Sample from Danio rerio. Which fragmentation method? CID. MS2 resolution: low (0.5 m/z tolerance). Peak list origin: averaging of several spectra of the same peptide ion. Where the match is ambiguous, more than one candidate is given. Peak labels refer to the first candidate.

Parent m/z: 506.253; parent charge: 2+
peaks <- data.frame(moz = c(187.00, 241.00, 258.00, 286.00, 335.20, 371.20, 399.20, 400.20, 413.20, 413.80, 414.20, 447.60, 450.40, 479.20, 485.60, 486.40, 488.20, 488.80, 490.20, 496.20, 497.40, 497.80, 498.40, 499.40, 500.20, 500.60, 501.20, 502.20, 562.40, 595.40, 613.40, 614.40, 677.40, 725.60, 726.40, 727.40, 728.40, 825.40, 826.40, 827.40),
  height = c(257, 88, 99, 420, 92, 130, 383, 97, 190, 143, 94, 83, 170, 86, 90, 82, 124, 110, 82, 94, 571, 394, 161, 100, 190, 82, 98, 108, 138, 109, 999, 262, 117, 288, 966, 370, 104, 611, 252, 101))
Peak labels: 613.40 y_5 | 726.40 y_6 | 825.40 y_7 | 497.40 precursor-H2O++ | 286.00 b_3 | 399.20 b_4 | 727.40 y_6 iso1 | 614.40 y_5 iso1 | 187.00 b_2 | 826.40 y_7 iso1 | 450.40 y_4 | 562.40 b_5 | 677.40 b_6 | 595.40 y_5-H2O | 258.00 a_3 | 400.20 b_4 iso1 | 335.20 y_3
First choice: GEVIYDTSK (99%)
PTMs: none
Calculated monoisotopic mass: 1010.4920 Da
Cleavages seen: 5 of 8